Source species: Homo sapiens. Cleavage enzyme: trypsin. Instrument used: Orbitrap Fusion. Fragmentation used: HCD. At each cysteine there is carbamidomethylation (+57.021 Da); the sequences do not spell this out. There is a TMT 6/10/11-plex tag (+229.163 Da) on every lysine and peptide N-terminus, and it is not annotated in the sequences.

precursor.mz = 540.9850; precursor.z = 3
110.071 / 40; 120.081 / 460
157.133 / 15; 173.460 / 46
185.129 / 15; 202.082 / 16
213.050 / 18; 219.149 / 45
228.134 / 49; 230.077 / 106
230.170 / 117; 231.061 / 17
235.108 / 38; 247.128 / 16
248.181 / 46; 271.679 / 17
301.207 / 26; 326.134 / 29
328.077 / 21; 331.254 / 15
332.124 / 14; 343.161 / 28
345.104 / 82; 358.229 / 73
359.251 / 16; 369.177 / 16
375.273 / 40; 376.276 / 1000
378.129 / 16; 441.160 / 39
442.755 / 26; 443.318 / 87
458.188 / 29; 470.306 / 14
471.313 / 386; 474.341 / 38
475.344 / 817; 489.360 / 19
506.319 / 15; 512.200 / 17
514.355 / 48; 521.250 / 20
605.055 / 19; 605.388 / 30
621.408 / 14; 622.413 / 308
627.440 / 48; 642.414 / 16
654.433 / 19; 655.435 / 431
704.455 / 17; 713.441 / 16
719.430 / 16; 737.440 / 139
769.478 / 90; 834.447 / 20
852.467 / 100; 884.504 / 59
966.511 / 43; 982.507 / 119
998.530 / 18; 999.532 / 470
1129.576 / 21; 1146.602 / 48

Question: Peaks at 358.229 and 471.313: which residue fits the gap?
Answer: It works out to 113.084, which fits leucine or isoleucine (L/I) (residue mass 113.084).

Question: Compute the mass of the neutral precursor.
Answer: 1619.933 Da. Working: subtract the proton mass 1.00728 from the m/z, then multiply by 3.

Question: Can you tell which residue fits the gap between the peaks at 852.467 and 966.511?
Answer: Between the peaks lies a gap of 114.044, matching asparagine (N), for which the residue mass is 114.043.

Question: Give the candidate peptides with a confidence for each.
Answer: AGIALNDN[Deamidated]FVK
Estimated probability: 99%

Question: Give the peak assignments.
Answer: 376.276 is y1; 475.344 is y2; 999.532 is b8; 120.081 is immonium F; 655.435 is b5; 471.313 is b3; 622.413 is y3; 737.440 is y4; 982.507 is b8-NH3; 230.170 is cleaved tag; 230.077 is int ND; 852.467 is y5; 769.478 is b6; 443.318 is a3; 345.104 is int NDN[Deamidated]; 358.229 is b2; 884.504 is b7; 228.134 is int LN; 627.440 is a5; 1146.602 is b9; 966.511 is y6; 605.388 is y3-NH3; 458.188 is int LNDN[Deamidated]; 343.161 is int LND; 301.207 is b1; 1129.576 is b9-NH3; 231.061 is int DN[Deamidated]; 719.430 is y4-H2O; 359.251 is y1-NH3; 378.129 is int DN[Deamidated]F; 202.082 is int ND-CO; 185.129 is int IA; 157.133 is int IA-CO

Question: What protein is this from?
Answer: Glyceraldehyde-3-phosphate dehydrogenase, testis-specific (GAPDHS, O14556), residues 371 to 381.

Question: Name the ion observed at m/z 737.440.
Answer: Assignment for m/z 737.440: y4, i.e. the last 4 residues (NFVK), charge 1+.

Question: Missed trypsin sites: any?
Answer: Missed cleavages: none.